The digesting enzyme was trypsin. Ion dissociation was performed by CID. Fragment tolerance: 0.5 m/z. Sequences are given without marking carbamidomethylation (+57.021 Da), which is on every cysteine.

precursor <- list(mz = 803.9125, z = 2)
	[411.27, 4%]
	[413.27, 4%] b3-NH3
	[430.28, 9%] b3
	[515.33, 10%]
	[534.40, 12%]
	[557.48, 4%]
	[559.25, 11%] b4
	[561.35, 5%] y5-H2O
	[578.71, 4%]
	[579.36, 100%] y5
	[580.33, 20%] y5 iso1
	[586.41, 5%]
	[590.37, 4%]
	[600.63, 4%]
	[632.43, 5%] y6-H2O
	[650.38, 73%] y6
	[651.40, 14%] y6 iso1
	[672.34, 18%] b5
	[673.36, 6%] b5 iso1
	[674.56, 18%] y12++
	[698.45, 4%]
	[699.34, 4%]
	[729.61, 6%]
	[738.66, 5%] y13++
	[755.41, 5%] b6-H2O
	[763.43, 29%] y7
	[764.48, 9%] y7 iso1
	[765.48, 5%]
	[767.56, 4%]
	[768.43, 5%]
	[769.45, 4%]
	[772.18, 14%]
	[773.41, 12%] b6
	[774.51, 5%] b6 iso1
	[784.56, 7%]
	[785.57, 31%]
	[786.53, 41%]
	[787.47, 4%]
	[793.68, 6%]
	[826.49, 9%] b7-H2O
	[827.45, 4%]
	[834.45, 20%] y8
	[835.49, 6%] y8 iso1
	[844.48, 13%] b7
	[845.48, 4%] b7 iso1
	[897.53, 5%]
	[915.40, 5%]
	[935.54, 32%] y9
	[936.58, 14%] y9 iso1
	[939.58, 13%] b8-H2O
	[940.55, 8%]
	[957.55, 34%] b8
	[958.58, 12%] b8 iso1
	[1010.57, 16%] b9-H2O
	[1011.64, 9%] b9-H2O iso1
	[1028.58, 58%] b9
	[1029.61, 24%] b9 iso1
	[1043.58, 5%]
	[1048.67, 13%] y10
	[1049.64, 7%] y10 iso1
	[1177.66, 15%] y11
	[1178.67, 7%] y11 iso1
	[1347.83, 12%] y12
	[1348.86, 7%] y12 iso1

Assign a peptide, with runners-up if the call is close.
MQK(ac)EITALAPSTM(ox)K
Assignment confidence: 0.85
Not ruled out: another sequence or form, 0.15

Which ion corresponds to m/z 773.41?
Peak m/z 773.41 -> b6: the first 6 residues (MQKEIT), charge 1+.